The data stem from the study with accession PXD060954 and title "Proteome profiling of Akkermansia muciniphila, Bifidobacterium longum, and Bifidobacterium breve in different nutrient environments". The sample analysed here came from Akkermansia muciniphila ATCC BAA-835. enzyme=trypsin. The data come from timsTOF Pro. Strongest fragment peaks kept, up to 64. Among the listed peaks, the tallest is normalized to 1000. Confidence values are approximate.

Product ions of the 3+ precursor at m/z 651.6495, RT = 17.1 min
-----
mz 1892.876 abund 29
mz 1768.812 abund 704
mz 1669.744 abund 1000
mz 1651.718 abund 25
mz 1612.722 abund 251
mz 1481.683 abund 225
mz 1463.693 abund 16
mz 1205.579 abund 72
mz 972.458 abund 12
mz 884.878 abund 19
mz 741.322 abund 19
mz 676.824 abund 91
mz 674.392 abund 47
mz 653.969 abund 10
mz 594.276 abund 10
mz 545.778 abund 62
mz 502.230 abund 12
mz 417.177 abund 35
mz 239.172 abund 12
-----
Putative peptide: ALVGMEFDTAEDRETIR 0.98
Elemental formula: C82H133N23O30S
Bond coverage: 8 of 16
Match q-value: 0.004
Protein match: threonine ammonia-lyase (Amuc_0585, B2UPE5)
Position in protein: 487-503
Organism: Akkermansia muciniphila
Neutral mass: 1951.927 Da
Residues the ladder does not order: A1-L2, T9-D12, R13-R17
Peak identities:
-----
mz 1892.876 abund 29 [unknown]
mz 1768.812 abund 704 [y15]
mz 1669.744 abund 1000 [y14]
mz 1651.718 abund 25 [unknown]
mz 1612.722 abund 251 [y13]
mz 1481.683 abund 225 [y12]
mz 1463.693 abund 16 [unknown]
mz 1205.579 abund 72 [y10]
mz 972.458 abund 12 [unknown]
mz 884.878 abund 19 [unknown]
mz 741.322 abund 19 [unknown]
mz 676.824 abund 91 [y11^2]
mz 674.392 abund 47 [y5]
mz 653.969 abund 10 [unknown]
mz 594.276 abund 10 [unknown]
mz 545.778 abund 62 [y9^2]
mz 502.230 abund 12 [unknown]
mz 417.177 abund 35 [VGME internal]
mz 239.172 abund 12 [unknown]
-----